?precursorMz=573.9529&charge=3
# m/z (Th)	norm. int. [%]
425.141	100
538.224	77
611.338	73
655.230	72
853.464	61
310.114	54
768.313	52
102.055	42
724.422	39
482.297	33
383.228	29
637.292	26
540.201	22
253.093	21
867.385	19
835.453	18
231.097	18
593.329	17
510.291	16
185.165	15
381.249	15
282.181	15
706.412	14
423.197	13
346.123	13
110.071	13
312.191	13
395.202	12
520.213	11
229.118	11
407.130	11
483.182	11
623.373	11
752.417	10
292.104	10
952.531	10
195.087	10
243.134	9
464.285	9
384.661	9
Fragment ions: 231.097 y2 +PD, 346.123 y3 +D, 483.182 y4 +H, 540.201 y5 +G, 655.230 y6 +D, 768.313 y7 +L, 384.661 y7^2+, 867.385 y8 +V, 312.191 b3 +TPL, 383.228 b4 +A, 482.297 b5 +V, 611.338 b6 +E, 724.422 b7 +L, 853.464 b8 +E, 952.531 b9 +V, 464.285 b5-H2O, 593.329 b6-H2O, 706.412 b7-H2O, 835.453 b8-H2O, 195.087 int. GH, 229.118 int. VE, 243.134 int. EL, 253.093 int. HD, 282.181 int. PLA, 310.114 int. DGH, 381.249 int. PLAV, 423.197 int. LDGH, 425.141 int. DGHD, 510.291 int. PLAVE, 623.373 int. PLAVEL, 102.055 imm(E), 110.071 imm(H)
Peptide matches:
- TPLAVELEVLDGHDPD | almost certain
Modifications: none
Formula: C75H118N18O28
Theoretical neutral mass: 1718.8363 Da
Precursor error: +0.3 ppm
Intensity explained: 83%
Cleavages seen: 12 of 15
Precursor neutral mass: 1718.837 Da
Residues the ladder does not order: T1-L3, P15-D16

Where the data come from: The sample comes from Homo sapiens. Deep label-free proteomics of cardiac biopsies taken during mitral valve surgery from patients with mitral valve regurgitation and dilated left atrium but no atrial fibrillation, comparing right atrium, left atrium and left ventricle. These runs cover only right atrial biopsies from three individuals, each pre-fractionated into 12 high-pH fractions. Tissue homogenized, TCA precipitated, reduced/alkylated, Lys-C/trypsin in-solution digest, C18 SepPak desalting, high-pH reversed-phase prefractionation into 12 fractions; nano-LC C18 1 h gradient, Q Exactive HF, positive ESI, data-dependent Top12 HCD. Conditions of this sample: material: right atrium biopsy; clinical group: mitral valve regurgitation; fraction: 12. Protease for the digest: trypsin. These are HCD spectra.